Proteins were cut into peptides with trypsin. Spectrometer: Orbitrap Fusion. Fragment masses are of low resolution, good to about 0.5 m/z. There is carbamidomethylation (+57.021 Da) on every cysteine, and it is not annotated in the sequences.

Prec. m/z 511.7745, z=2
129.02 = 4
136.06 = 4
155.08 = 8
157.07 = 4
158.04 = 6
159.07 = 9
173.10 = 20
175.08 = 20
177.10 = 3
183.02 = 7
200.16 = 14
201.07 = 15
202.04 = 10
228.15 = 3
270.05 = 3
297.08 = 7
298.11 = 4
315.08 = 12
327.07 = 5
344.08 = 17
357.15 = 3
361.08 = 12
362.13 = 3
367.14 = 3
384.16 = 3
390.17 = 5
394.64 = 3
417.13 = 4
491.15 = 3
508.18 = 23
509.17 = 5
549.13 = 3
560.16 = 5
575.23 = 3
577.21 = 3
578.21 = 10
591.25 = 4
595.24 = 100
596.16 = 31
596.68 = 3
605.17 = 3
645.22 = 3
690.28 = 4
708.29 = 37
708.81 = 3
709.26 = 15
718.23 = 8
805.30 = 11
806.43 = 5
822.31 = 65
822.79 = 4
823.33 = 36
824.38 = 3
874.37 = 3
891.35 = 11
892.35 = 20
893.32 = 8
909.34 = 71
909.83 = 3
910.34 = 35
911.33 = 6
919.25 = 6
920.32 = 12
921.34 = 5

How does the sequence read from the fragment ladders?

A precursor at m/z 511.7745 with charge 2+ means a neutral mass of 1021.534 Da.

y series, reading in from the C-terminus, initial value water plus a proton (19.018):
y1 175.08: +156.06 = R
y2 361.08: +186.00 = W
y3 508.18: +147.10 = F
y4 595.24: +87.06 = S
y5 708.29: +113.05 = L/I
y6 822.31: +114.02 = N
y7 909.34: +87.03 = S
The gap from the last y ion to the whole peptide (MH+) is 113.20, which corresponds to L/I

From the N-terminus, the b series, with one proton (1.007) as its origin:
b2 201.07: +200.06 = a mass that would fit A + E, or L/I + S, or T + V
b3 315.08: +114.01 = N

The matching sequence is LSNLSFWR, which has a calculated mass of 1021.535 Da. Telling L from I takes more than these masses.

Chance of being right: 99%
Fragment matches:
157.07 y(1)-H2O
158.04 y(1)-NH3
159.07 imm(W)
173.10 a(2)
175.08 y(1)
183.02 b(2)-H2O
201.07 b(2)
297.08 b(3)-H2O
315.08 b(3)
344.08 y(2)-NH3
361.08 y(2)
362.13 y(2) M+1
491.15 y(3)-NH3
508.18 y(3)
509.17 y(3) M+1
577.21 y(4)-H2O
578.21 y(4)-NH3
595.24 y(4)
596.16 y(4) M+1
645.22 b(6)-NH3
690.28 y(5)-H2O
708.29 y(5)
805.30 y(6)-NH3
806.43 y(6)-NH3 M+1
822.31 y(6)
891.35 y(7)-H2O
892.35 y(7)-NH3
893.32 y(7)-NH3 M+1
909.34 y(7)